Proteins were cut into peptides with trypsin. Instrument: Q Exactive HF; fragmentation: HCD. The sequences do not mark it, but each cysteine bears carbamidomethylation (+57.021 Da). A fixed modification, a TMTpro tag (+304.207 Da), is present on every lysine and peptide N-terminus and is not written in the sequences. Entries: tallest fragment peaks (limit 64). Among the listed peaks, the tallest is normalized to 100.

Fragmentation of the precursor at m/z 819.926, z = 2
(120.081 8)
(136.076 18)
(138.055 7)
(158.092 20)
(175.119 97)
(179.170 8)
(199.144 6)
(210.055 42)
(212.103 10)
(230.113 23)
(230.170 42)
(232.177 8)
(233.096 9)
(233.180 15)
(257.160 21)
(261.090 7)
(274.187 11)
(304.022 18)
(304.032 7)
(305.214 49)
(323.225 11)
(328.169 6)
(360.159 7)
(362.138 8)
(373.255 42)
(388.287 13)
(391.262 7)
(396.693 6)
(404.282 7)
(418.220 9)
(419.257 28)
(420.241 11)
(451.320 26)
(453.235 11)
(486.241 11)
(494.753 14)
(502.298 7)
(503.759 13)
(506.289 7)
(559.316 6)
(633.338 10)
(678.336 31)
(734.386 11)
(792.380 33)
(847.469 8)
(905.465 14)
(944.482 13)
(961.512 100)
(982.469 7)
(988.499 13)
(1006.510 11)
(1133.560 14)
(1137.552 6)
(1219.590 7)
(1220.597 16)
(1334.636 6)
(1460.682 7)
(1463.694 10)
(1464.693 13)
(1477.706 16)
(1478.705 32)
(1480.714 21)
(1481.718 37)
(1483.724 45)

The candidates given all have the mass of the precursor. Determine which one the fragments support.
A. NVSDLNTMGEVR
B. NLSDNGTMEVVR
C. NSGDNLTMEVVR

Candidate C, NSGDNLTMEVVR.

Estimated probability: 99%
Labelled peaks:
y1-NH3+ 158.09
y1+ 175.12
int(VV) 199.14
int(TM) 233.10
y2-NH3+ 257.16
int(ME) 261.09
y2+ 274.19
tag ion 305.21
int(MEV) 360.16
int(TME) 362.14
y3+ 373.26
a1+ 391.26
b1+ 419.26
y4+ 502.30
b2+ 506.29
y5+ 633.34
b4+ 678.34
y6+ 734.39
b5+ 792.38
y7+ 847.47
b6+ 905.47
y8-NH3+ 944.48
y8+ 961.51
b7-H2O+ 988.50
b7+ 1006.51
y10+ 1133.56
b8+ 1137.55
y11+ 1220.60